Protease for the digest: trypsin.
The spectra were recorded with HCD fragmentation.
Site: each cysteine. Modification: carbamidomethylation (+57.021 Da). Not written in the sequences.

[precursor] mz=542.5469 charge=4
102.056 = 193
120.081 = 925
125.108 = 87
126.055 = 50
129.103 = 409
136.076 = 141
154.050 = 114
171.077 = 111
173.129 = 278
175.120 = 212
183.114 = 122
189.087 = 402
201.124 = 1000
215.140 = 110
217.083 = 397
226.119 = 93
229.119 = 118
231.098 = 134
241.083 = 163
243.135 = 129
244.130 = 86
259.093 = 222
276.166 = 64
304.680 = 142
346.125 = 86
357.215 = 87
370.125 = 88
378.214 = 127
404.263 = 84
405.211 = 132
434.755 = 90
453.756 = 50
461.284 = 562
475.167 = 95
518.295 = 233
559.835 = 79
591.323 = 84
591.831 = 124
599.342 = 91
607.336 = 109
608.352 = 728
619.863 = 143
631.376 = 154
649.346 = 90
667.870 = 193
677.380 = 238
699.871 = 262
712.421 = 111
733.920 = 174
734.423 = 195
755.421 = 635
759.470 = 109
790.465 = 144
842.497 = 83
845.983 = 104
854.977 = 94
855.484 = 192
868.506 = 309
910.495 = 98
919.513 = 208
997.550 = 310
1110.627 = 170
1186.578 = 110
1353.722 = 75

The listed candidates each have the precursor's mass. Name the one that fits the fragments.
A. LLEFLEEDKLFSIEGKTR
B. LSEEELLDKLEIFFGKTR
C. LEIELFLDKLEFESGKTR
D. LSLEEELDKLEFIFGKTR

The answer is B, LSEEELLDKLEIFFGKTR.

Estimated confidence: secure
Peak identities: b2 (201.124), F immonium (120.081), y5 (608.352), y6 (755.421), y4 (461.284), int. SE-CO (189.087), int. SE (217.083), y8 (997.550), y7 (868.506), a2 (173.129), y11++ (677.380), int. EE (259.093), y1 (175.120), y15++ (919.513), y12++ 13C (734.423), E immonium (102.056), y12++ (733.920), y9 (1110.627), int. EE-H2O (241.083), y13++ (790.465), y10++ (619.863), y5++ (304.680), int. EE-CO (231.098), int. EL (243.135), y6++ (378.214), b2-H2O (183.114), int. LD (229.119), int. EL-CO (215.140), y14-H2O++ (845.983), y15-H2O++ (910.495), int. SEEE (475.167), y14++ (854.977), y7++ (434.755), int. LDK (357.215), int. DK (244.130), int. SEE (346.125), y5-NH3 (591.323), y3 (404.263), y2 (276.166)